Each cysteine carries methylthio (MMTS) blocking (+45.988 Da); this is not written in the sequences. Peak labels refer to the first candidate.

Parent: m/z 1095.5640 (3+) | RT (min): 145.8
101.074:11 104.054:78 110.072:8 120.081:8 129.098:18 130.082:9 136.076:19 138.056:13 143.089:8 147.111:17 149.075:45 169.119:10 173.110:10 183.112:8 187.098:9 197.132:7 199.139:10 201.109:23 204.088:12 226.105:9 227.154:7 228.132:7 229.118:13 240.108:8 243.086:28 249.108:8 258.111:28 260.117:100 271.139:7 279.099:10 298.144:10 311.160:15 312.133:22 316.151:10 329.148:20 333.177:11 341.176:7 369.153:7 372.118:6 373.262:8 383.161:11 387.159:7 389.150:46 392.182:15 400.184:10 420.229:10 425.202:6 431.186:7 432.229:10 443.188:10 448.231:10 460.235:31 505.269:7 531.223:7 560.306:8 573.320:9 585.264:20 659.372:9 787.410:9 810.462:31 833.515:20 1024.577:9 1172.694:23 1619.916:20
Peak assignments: 104.054 = M immonium; 110.072 = H immonium; 136.076 = Y immonium; 147.111 = y1; 258.111 = int. AAD; 316.151 = int. DSL; 329.148 = int. QEA; 389.150 = b3; 392.182 = int. LDY; 400.184 = int. QEAA; 448.231 = int. PVNH; 505.269 = int. LDYI; 531.223 = b5; 810.462 = y14^2; 833.515 = y7; 1024.577 = y18^2; 1172.694 = y10; 1619.916 = y14
Candidate sequences:
* MQEAADSLDYIIDTVPVNHPLEPYLSLLK, 0.90
PTMs: none
Error: +0.5 ppm
Share of listed intensity explained: 37%
Cleavages seen: 7 of 28
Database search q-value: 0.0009
Observed mass: 3283.670 Da
Stretches of unproven order: M1-E3, D6-I11, I12-V15, P16-H19, P20-E22, P23-L28

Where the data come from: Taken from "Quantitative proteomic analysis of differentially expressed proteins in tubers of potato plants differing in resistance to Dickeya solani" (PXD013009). This sample is of Solanum tuberosum origin. The sample: material: tuber tissue. The digesting enzyme was trypsin. The spectra were recorded on Q Exactive.